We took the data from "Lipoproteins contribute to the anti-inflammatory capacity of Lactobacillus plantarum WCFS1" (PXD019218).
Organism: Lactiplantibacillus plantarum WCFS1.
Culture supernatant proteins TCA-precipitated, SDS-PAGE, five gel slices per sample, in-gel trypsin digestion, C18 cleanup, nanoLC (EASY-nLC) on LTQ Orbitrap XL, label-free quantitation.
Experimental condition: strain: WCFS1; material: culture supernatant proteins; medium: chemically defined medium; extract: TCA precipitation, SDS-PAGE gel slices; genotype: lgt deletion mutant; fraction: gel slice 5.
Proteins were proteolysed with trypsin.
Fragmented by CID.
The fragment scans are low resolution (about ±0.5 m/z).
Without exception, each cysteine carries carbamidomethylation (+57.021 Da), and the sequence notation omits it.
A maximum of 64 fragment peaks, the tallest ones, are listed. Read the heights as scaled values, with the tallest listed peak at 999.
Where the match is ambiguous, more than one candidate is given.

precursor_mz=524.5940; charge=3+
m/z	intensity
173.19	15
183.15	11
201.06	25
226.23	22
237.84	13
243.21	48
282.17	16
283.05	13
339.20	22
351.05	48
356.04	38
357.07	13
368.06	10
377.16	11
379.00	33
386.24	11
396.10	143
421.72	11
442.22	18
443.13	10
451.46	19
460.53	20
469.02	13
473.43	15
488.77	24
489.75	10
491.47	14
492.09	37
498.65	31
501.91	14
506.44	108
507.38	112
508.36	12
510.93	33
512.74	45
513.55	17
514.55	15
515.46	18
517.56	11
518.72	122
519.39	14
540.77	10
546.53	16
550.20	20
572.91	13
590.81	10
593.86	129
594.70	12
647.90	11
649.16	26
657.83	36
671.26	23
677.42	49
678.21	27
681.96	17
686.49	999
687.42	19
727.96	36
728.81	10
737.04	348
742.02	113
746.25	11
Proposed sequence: VTGQSYQHFFTTR
Probability: 0.99
Could also be: nothing close
Matched intensity: 61%
Backbone bonds with an ion: 6 of 12
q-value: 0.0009
Protein: Serine-type D-Ala-D-Ala carboxypeptidase (pbpX2, F9UPY0)
Position in protein: 222-234
Protein's organism: Lactiplantibacillus plantarum
Observed mass: 1570.760 Da
Fragment matches: b2+ at 201.06, y4-H2O+ at 506.44, y4-NH3+ at 507.38, y4-NH3+ iso1 at 508.36, prec-H2O+++ at 518.72, y8++ at 550.20, y9++ at 593.86, y10++ at 657.83, y5+ at 671.26, y11++ at 686.49, y12++ at 737.04